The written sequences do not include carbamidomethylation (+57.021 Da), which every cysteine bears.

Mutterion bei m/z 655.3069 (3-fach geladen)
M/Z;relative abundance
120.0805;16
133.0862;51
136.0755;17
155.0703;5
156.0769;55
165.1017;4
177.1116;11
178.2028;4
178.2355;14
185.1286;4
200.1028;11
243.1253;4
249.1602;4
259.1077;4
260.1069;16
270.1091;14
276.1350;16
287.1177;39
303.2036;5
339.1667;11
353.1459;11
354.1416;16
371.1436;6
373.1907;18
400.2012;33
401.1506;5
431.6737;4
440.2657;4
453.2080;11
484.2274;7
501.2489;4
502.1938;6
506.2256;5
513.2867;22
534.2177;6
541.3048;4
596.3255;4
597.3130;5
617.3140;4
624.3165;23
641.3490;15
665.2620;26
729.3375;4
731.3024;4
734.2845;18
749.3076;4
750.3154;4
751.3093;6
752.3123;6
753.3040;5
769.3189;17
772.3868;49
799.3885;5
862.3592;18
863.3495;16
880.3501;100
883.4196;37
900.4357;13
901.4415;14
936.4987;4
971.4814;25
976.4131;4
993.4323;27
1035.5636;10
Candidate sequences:
#1 MPGDTYSQLAQMQILMH	0.99
Formula: C84H134N22O26S3 | Mass error: -0.7 ppm | Bond coverage: 12 of 16 | Observed mass: 1962.899 Da | Stretches of unproven order: M1-D4, S7-Q8
Marked peaks: {"imm(Y)": 136.08, "y1+": 156.08, "int. LA": 185.13, "int. AQ": 200.10, "int. QM": 260.11, "int. PGD": 270.11, "y2+": 287.12, "int. MQI": 373.19, "y3+": 400.20, "b4+": 401.15, "int. QMQI": 501.25, "b5+": 502.19, "y4+": 513.29, "int. PGDTY": 534.22, "y5-NH3+": 624.32, "y5+": 641.35, "b6+": 665.26, "b7-H2O+": 734.28, "y6+": 772.39, "b8+": 880.35, "y7-NH3+": 883.42, "y7+": 900.44, "y7+ 13C": 901.44, "y8+": 971.48, "b9-NH3+": 976.41, "b9+": 993.43}

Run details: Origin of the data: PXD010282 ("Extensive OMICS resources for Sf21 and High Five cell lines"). Organisms in this study: Spodoptera frugiperda and Trichoplusia ni. Sample conditions: strain: High Five; material: cells; extract: tryptic peptides, high pH reversed-phase prefractionated; method: MaxQuant Andromeda peak list, HCD FTMS. The digesting enzyme was trypsin. These are deconvoluted peaks, so an ion of higher charge, the precursor included, can appear at its 1+ m/z.